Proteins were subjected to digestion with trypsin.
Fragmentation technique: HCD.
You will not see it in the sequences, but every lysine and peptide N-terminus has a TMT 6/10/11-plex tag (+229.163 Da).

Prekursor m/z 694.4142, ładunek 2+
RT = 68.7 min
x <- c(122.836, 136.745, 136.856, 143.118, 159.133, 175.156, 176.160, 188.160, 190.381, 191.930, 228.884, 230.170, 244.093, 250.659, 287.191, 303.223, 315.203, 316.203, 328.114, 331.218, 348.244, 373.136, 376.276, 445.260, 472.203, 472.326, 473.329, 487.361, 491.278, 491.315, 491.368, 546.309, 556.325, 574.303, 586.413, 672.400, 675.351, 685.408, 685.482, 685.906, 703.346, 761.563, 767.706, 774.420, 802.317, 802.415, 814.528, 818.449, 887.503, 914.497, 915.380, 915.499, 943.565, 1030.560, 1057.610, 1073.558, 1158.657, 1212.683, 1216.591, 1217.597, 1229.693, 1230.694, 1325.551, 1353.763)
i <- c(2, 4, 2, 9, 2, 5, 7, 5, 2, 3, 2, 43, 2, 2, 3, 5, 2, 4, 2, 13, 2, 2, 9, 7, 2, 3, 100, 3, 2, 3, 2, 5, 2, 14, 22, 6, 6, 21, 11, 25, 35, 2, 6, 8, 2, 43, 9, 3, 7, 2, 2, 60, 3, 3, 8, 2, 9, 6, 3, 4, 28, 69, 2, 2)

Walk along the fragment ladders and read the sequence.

The neutral mass is 1386.814 Da for the 2+ precursor at m/z 694.4142.

y ladder as read from the C-terminus, with water plus a proton (19.018) as the base:
y1 376.276: +357.258 = K(+229.16)
y2 473.329: +97.053 = P
y3 586.413: +113.084 = L/I
y4 685.482: +99.069 = V
y5 814.528: +129.046 = E
y6 943.565: +129.037 = E
y7 1057.610: +114.045 = N
Subtracting the last y ion from MH+: 330.21 = T with the terminal +229.16

b series from the N-terminal end, starting value H+ (1.007):
b1 331.218: +330.211 = T with the terminal +229.16
b2 445.260: +114.042 = N
b3 574.303: +129.043 = E
b4 703.346: +129.043 = E
b5 802.415: +99.069 = V
b6 915.499: +113.084 = L/I
End of the b ladder to MH+ - H2O: 454.31 = a mass that would fit K(+229.16) + P

Record: peptide TNEEVLPK, matched; mass 1386.812 Da, calculated. The masses do not tell L from I, so that choice is not read from the ladders.

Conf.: 99%
Assignments: y1 376.276, y2 473.329, y3 586.413, y4 685.482, y5 814.528, y6 943.565, y7 1057.610, b1 331.218, b2 445.260, b3 574.303, b4 703.346, b5 802.415, b6 915.499, a1 303.223, a3 546.309, a4 675.351, a5 774.420, a6 887.503, parent-H2O 2+ 685.408, parent-NH3 2+ 685.906, internal NE 244.093, internal NEE 373.136, internal NEEV 472.203, cleaved tag 230.170